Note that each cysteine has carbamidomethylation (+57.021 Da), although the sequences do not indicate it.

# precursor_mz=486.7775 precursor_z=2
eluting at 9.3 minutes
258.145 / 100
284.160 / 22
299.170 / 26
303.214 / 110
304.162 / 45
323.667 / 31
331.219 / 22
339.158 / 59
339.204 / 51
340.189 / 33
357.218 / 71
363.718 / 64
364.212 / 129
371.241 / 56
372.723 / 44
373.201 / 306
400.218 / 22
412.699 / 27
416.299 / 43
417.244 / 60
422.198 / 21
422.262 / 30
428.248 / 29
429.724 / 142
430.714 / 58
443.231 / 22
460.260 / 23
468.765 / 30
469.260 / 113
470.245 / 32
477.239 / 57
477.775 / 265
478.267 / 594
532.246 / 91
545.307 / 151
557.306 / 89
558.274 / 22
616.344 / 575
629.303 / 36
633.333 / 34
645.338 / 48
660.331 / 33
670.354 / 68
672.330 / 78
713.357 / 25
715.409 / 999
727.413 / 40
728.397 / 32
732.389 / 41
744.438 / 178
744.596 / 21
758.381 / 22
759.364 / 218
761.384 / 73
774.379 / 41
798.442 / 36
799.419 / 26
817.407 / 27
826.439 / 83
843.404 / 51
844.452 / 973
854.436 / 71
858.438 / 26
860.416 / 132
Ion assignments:
* 304.162 = y2
* 417.244 = y3
* 545.307 = y4
* 616.344 = y5
* 715.409 = y6
* 844.452 = y7
* 258.145 = b2
* 357.218 = b3
* 428.248 = b4
* 798.442 = b7
* 400.218 = y3-NH3
* 826.439 = y7-H2O
* 339.204 = b3-H2O
* 340.189 = b3-NH3
* 477.775 = precursor-H2O^2
* 478.267 = precursor-NH3^2
* 299.170 = internal VAQ
Suggested sequence: KEVAQLER [firm, 99%]
Modifications: none; Precursor error: +0.5 ppm; Explained intensity: 58%; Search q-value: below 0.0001; Organism: Myxococcus xanthus; Neutral mass: 971.540 Da

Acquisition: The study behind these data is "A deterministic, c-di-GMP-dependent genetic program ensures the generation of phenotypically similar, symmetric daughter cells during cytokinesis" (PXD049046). Organism(s): Myxococcus xanthus. Sample conditions: material: cells; treatment: biotin 100 µM and cephalexin 35 µg/ml; time: 4 h; medium: 1% CTT liquid medium; extract: streptavidin enrichment of biotinylated proteins, on-bead tryptic digest. The peptides result from digestion with trypsin. Peptides were fragmented with HCD and the spectra were recorded on Orbitrap Exploris 480.